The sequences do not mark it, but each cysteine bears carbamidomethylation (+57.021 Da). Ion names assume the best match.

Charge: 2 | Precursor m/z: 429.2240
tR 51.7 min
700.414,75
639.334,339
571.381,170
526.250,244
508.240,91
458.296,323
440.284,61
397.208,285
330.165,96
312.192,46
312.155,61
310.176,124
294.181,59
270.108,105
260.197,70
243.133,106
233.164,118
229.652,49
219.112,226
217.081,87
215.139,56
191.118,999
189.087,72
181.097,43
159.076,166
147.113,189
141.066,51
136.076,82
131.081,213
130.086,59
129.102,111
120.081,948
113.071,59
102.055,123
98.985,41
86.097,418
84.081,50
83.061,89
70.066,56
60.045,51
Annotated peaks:
m/z 147.11: y1 +K
m/z 310.18: y2 +Y
m/z 397.21: y3 +S
m/z 526.25: y4 +E
m/z 639.33: y5 +I
m/z 219.11: b2 +AF
m/z 129.10: y1-H2O
m/z 130.09: y1-NH3
m/z 508.24: y4-H2O
m/z 191.12: a2
m/z 189.09: internal ES-CO
m/z 215.14: internal IE-CO
m/z 217.08: internal ES
m/z 243.13: internal IE
m/z 312.16: internal IES-H2O
m/z 330.17: internal IES
m/z 60.05: imm(S)
m/z 84.08: imm(K-NH3)
m/z 86.10: imm(L/I)
m/z 102.06: imm(E)
m/z 120.08: imm(F)
m/z 136.08: imm(Y)
Putative peptide: AFIESYK
Probability correct: 99%
Other contenders: none
Modifications: none
Molecular formula: C41H60N8O12
Share of listed intensity explained: 73%
Backbone bonds with an ion: 5 of 6
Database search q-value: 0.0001
Protein: FMN dependent NADH:quinone oxidoreductase (azoR, A0ABM5M1B0)
Location: 25-31
Neutral mass: 856.433 Da

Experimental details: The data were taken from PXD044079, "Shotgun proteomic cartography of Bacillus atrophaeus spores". In terms of species, the sample is from Bacillus atrophaeus ATCC 9372. The sample: strain: ATCC 9372; material: spores; extract: SDS-PAGE single band, trypsin digest. The digest was prepared with trypsin. Spectra were acquired on Q Exactive HF.